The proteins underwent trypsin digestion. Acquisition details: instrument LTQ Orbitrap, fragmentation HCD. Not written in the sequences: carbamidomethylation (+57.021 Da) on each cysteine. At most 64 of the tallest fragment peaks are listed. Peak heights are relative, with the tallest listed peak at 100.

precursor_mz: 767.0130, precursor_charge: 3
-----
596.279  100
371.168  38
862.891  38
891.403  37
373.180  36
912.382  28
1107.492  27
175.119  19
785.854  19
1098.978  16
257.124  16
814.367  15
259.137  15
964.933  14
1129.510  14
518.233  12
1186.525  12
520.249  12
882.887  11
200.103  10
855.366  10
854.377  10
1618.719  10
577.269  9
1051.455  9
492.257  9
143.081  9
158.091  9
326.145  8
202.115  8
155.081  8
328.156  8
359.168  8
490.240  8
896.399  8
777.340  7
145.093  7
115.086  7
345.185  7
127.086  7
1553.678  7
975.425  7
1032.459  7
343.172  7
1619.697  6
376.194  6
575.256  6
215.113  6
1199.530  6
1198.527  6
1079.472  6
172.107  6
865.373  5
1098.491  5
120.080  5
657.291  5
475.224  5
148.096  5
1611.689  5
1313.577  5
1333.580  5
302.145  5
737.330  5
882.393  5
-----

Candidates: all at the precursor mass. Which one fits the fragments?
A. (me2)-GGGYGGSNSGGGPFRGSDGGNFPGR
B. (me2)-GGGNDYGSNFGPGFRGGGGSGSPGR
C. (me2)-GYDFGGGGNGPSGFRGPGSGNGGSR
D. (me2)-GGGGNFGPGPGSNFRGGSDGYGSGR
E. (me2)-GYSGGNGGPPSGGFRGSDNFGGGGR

D. Count of matched b and y ions: 6 for A, 4 for B, 4 for C, 18 for D and 2 for E.

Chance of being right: 90%
Peak identities:
* 596.279 = y6
* 371.168 = b5
* 862.891 = y18^2
* 891.403 = y19^2
* 912.382 = y10
* 1107.492 = y24^2
* 175.119 = y1
* 785.854 = y16^2
* 1098.978 = y24-NH3^2
* 257.124 = b4
* 814.367 = y17^2
* 964.933 = y20^2
* 518.233 = b6
* 882.887 = y19-NH3^2
* 200.103 = b3
* 855.366 = y9
* 854.377 = y18-NH3^2
* 1051.455 = y11-NH3
* 143.081 = b2
* 158.091 = y1-NH3
* 155.081 = internal-GP
* 359.168 = y4-NH3
* 490.240 = a6
* 777.340 = y16-NH3^2
* 115.086 = a2
* 127.086 = internal-GP-CO
* 1553.678 = y16-NH3
* 343.172 = a5
* 376.194 = y4
* 575.256 = b7
* 215.113 = y2-NH3
* 1199.530 = y12-NH3 iso1
* 1198.527 = y12-NH3
* 172.107 = a3
* 1098.491 = y24-H2O^2
* 120.080 = imm F
* 302.145 = y3-NH3
* 737.330 = y15^2
* 882.393 = y19-H2O^2